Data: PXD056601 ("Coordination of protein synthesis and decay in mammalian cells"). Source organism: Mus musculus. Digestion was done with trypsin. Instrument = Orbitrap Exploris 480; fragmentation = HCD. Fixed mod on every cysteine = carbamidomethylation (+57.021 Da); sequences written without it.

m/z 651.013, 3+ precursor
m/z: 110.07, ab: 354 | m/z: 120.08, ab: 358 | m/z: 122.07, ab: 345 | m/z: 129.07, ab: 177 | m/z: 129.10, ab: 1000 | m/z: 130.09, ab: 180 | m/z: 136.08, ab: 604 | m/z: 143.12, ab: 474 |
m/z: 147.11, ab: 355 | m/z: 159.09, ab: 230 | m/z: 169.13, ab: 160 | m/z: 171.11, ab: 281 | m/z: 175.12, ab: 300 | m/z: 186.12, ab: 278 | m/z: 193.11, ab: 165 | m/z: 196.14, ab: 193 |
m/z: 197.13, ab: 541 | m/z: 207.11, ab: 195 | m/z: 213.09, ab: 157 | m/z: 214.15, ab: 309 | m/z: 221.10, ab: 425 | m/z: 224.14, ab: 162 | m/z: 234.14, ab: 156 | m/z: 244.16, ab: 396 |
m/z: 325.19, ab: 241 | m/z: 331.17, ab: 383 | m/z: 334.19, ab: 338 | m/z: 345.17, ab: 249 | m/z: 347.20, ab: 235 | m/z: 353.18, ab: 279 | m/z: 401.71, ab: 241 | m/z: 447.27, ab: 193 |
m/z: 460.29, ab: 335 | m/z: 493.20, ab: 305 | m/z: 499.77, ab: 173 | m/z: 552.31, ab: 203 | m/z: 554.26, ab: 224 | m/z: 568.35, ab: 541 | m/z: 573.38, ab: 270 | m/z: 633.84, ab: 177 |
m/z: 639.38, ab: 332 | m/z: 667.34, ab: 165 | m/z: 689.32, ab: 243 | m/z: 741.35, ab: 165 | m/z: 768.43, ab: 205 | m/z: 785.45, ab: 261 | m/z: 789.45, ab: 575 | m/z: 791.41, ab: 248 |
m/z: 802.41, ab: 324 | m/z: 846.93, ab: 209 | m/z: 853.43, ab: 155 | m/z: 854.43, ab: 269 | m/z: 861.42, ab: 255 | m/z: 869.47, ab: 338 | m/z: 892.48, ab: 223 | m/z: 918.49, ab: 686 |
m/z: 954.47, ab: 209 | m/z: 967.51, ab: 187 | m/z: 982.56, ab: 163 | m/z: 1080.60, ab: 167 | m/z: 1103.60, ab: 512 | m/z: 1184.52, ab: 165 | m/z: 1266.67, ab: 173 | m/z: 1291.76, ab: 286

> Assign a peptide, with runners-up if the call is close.
QLQSDLYGKESELLATR - 90%

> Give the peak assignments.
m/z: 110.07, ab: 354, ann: ? | m/z: 120.08, ab: 358, ann: ? | m/z: 122.07, ab: 345, ann: ? | m/z: 129.07, ab: 177, ann: ? | m/z: 129.10, ab: 1000, ann: ? | m/z: 130.09, ab: 180, ann: ? | m/z: 136.08, ab: 604, ann: imm. Y | m/z: 143.12, ab: 474, ann: ? |
m/z: 147.11, ab: 355, ann: ? | m/z: 159.09, ab: 230, ann: ? | m/z: 169.13, ab: 160, ann: ? | m/z: 171.11, ab: 281, ann: ? | m/z: 175.12, ab: 300, ann: y_1 | m/z: 186.12, ab: 278, ann: ? | m/z: 193.11, ab: 165, ann: ? | m/z: 196.14, ab: 193, ann: ? |
m/z: 197.13, ab: 541, ann: ? | m/z: 207.11, ab: 195, ann: ? | m/z: 213.09, ab: 157, ann: ? | m/z: 214.15, ab: 309, ann: a_2 | m/z: 221.10, ab: 425, ann: ? | m/z: 224.14, ab: 162, ann: b_2-H2O | m/z: 234.14, ab: 156, ann: ? | m/z: 244.16, ab: 396, ann: ? |
m/z: 325.19, ab: 241, ann: ? | m/z: 331.17, ab: 383, ann: ? | m/z: 334.19, ab: 338, ann: ? | m/z: 345.17, ab: 249, ann: ? | m/z: 347.20, ab: 235, ann: ? | m/z: 353.18, ab: 279, ann: b_3-NH3 | m/z: 401.71, ab: 241, ann: ? | m/z: 447.27, ab: 193, ann: ? |
m/z: 460.29, ab: 335, ann: y_4 | m/z: 493.20, ab: 305, ann: ? | m/z: 499.77, ab: 173, ann: ? | m/z: 552.31, ab: 203, ann: y_10^2 | m/z: 554.26, ab: 224, ann: b_5-H2O | m/z: 568.35, ab: 541, ann: ? | m/z: 573.38, ab: 270, ann: ? | m/z: 633.84, ab: 177, ann: y_11^2 |
m/z: 639.38, ab: 332, ann: ? | m/z: 667.34, ab: 165, ann: b_6-H2O | m/z: 689.32, ab: 243, ann: ? | m/z: 741.35, ab: 165, ann: ? | m/z: 768.43, ab: 205, ann: ? | m/z: 785.45, ab: 261, ann: ? | m/z: 789.45, ab: 575, ann: y_7 | m/z: 791.41, ab: 248, ann: y_14^2 |
m/z: 802.41, ab: 324, ann: ? | m/z: 846.93, ab: 209, ann: y_15-NH3^2 | m/z: 853.43, ab: 155, ann: ? | m/z: 854.43, ab: 269, ann: ? | m/z: 861.42, ab: 255, ann: ? | m/z: 869.47, ab: 338, ann: ? | m/z: 892.48, ab: 223, ann: ? | m/z: 918.49, ab: 686, ann: y_8 |
m/z: 954.47, ab: 209, ann: ? | m/z: 967.51, ab: 187, ann: ? | m/z: 982.56, ab: 163, ann: ? | m/z: 1080.60, ab: 167, ann: ? | m/z: 1103.60, ab: 512, ann: y_10 | m/z: 1184.52, ab: 165, ann: ? | m/z: 1266.67, ab: 173, ann: y_11 | m/z: 1291.76, ab: 286, ann: ?

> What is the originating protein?
Early endosome antigen 1 (Eea1, Q8BL66), residues 1030 to 1046.

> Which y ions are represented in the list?
y1, y4, y7, y8, y10, y11 and y14.